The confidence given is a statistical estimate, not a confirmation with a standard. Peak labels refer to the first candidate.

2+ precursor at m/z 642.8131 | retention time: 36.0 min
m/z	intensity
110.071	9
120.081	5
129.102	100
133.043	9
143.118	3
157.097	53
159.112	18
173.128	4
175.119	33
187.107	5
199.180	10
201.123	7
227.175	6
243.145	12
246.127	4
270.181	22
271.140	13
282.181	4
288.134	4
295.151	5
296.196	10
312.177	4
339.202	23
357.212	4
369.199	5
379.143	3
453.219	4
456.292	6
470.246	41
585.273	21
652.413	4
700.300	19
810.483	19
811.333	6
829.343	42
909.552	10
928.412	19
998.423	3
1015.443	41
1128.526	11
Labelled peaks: 175.119 -> y1, 312.177 -> y2, 369.199 -> y3, 470.246 -> y4, 585.273 -> y5, 700.300 -> y6, 829.343 -> y7, 928.412 -> y8, 1015.443 -> y9, 1128.526 -> y10, 157.097 -> b1, 270.181 -> b2, 357.212 -> b3, 295.151 -> y2-NH3, 453.219 -> y4-NH3, 811.333 -> y7-H2O, 998.423 -> y9-NH3, 339.202 -> b3-H2O, 129.102 -> a1, 159.112 -> int. SV-CO, 173.128 -> int. LS-CO, 187.107 -> int. SV, 201.123 -> int. LS, 110.071 -> immonium H
Suggested sequence: (carb)-ILSVEDDTGHR (99%)
Formula: C52H85N17O21; Calculated mass: 1283.6106 Da; Bond coverage: 10 of 10; Source protein: Stalled ribosome sensor GCN1 (GCN1, Q92616); Taxon: Homo sapiens; Measured neutral mass: 1283.612 Da; Stretches of unproven order: none

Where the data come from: Organism: Homo sapiens. The sample: clinical group: histologically normal; time: adult; material: monocytes; extract: basic reversed-phase peptide fractionation; method: basic reversed-phase fractionation, LTQ Orbitrap Velos; fraction: 20. Dissociation method: HCD.